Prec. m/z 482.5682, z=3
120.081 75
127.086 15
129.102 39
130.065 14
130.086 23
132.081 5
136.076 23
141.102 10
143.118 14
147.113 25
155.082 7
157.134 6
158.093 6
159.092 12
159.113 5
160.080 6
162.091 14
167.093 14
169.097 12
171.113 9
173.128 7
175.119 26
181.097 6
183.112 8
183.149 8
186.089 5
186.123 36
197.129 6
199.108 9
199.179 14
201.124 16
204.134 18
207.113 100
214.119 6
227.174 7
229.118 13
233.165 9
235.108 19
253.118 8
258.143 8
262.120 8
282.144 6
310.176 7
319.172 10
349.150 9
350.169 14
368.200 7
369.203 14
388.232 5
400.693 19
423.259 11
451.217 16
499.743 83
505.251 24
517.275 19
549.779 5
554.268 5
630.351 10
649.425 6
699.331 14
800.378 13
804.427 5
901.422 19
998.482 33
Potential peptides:
1. SFNVPTTH[Carbamidomethyl]WSGR - probable
Modified residues: carbamidomethylation on H8 | Formula: C64H92N20O19 | Calculated monoisotopic mass: 1444.6848 Da | Matched intensity: 56% | Backbone bonds with an ion: 9 of 11 | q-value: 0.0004 | Residues the ladder does not order: S1-F2, S10-G11
Annotated peaks:
120.081 75 Imm-F
127.086 15 none
129.102 39 none
130.065 14 none
130.086 23 none
132.081 5 none
136.076 23 none
141.102 10 none
143.118 14 none
147.113 25 none
155.082 7 none
157.134 6 none
158.093 6 y1-NH3+
159.092 12 Imm-W
159.113 5 none
160.080 6 none
162.091 14 none
167.093 14 none
169.097 12 none
171.113 9 internal PT-CO
173.128 7 none
175.119 26 y1+
181.097 6 internal PT-H2O
183.112 8 none
183.149 8 none
186.089 5 none
186.123 36 internal NV-CO
197.129 6 internal VP
199.108 9 internal PT
199.179 14 none
201.124 16 none
204.134 18 none
207.113 100 a2+
214.119 6 internal NV
227.174 7 none
229.118 13 none
233.165 9 none
235.108 19 b2+
253.118 8 none
258.143 8 none
262.120 8 internal FN
282.144 6 none
310.176 7 none
319.172 10 y3+
349.150 9 b3+
350.169 14 y5++
368.200 7 none
369.203 14 none
388.232 5 none
400.693 19 y6++
423.259 11 none
451.217 16 y7++
499.743 83 y8++
505.251 24 y4+
517.275 19 none
549.779 5 none
554.268 5 none
630.351 10 none
649.425 6 none
699.331 14 y5+
800.378 13 y6+
804.427 5 none
901.422 19 y7+
998.482 33 y8+

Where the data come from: The sample was prepared from Arabidopsis thaliana. Sample details: material: anthers; time: flower stage 12-15; extract: immunoprecipitate. Digest: trypsin. Acquisition details: instrument LTQ, fragmentation HCD.